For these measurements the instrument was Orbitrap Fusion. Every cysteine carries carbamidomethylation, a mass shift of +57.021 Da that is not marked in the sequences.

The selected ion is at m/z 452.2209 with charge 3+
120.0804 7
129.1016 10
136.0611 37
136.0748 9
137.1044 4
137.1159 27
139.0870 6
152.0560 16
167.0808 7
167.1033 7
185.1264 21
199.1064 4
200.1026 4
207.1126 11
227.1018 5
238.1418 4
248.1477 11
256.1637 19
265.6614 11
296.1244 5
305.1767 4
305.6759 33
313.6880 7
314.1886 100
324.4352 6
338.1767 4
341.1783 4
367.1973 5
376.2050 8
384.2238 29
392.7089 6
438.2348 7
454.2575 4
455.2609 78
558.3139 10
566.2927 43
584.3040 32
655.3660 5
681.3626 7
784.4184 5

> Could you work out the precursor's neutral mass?
Computed: 1353.641 Da. Method: (m/z − 1.00728) × 3.

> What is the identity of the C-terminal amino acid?
Arginine, symbol R.

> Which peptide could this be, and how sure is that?
#1 EK[Label:13C(6)15N(2)]QLS[Phospho]PEAQAR[Label:13C(6)15N(4)], probability 0.99

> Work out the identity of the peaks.
455.2609,y4
566.2927,y5-H2O
584.3040,y5
384.2238,y3
185.1264,y1
256.1637,y2
248.1477,b2-H2O
376.2050,b3-H2O
438.2348,y4-NH3
681.3626,y6
367.1973,y3-NH3
227.1018,int(PE)
200.1026,int(AQ)
341.1783,y6^2+
199.1064,int(PE-CO)